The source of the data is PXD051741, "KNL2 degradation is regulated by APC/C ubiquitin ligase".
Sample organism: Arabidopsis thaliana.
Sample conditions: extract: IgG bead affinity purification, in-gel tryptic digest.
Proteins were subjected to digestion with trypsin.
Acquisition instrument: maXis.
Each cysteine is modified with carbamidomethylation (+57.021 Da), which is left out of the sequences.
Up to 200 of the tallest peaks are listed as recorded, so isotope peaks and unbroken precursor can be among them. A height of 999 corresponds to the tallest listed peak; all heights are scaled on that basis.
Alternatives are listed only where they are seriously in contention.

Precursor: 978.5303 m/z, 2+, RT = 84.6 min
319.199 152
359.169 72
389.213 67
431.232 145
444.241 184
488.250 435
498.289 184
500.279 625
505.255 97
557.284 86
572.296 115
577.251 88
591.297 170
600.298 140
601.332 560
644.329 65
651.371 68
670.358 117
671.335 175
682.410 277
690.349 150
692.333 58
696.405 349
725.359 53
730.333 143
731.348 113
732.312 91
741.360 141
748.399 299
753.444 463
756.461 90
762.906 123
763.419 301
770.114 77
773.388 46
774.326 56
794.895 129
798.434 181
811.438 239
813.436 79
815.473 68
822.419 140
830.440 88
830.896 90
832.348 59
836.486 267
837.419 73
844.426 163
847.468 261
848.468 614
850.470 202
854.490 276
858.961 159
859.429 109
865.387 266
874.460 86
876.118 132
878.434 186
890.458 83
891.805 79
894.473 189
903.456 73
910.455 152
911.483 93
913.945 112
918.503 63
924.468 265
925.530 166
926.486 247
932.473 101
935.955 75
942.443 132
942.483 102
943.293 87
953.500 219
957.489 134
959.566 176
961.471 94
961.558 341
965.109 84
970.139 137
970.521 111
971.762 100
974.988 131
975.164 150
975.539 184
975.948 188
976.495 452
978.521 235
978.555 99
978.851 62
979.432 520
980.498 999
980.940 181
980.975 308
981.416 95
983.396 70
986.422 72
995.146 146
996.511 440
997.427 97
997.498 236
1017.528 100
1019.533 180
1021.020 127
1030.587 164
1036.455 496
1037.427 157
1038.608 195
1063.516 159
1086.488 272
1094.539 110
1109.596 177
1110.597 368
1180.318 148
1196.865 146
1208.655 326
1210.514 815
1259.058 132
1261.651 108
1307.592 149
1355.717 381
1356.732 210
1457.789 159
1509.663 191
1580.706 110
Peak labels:
y4	500.279
b5	601.332
y9	996.511
b4	488.250
y12	1355.717
y6	696.405
y11	1208.655
y14^2	763.419
b6	748.399
b7	847.468
y7	811.438
y12 M+1	1356.732
y10	1109.596
b3	431.232
b7-17	830.440
Call: [Delta:H(2)C(2)]-YLQGLFVLANDPVPEVR
How sure: probable
Not ruled out: n/a
Mods: an acetaldehyde adduct on the N-terminus
Calculated monoisotopic mass: 1955.0516 Da
Matched intensity: 20%
Backbone bonds with an ion: 9 of 16
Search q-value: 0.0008